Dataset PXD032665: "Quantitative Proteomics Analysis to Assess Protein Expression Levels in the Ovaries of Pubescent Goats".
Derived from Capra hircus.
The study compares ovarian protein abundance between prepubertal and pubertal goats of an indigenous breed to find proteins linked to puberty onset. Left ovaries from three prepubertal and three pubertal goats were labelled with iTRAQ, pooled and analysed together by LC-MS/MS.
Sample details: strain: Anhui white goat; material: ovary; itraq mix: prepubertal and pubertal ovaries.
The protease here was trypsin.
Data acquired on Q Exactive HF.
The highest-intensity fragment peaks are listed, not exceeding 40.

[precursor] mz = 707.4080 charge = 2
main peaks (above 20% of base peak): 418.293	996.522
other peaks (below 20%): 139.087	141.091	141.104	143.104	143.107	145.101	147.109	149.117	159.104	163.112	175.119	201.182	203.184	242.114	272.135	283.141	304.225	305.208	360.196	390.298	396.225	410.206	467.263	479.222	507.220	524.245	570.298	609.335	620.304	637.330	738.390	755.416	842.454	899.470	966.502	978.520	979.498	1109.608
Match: [iTRAQ8plex]-IPGSPANLANR
Conf.: firm
Modified residues: an iTRAQ 8-plex tag on the N-terminus; Formula: C54[13C]7H104N19[15N]O18; Calculated mass: 1412.8043 Da; Precursor error: -2.0 ppm; Matched intensity: 63%; Cleavages seen: 6 of 10; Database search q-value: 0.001
Peak annotations: 175.12 is y1, 242.11 is int. PGS, 272.14 is y2-NH3, 283.14 is int. PAN, 360.20 is y3, 390.30 is a1, 396.23 is int. PANL, 410.21 is int. PGSPA, 418.29 is b1, 467.26 is int. PANLA, 524.25 is int. PGSPAN, 570.30 is y5-NH3, 738.39 is y7-NH3, 755.42 is y7, 842.45 is y8, 899.47 is y9, 978.52 is y10-H2O, 979.50 is y10-NH3, 996.52 is y10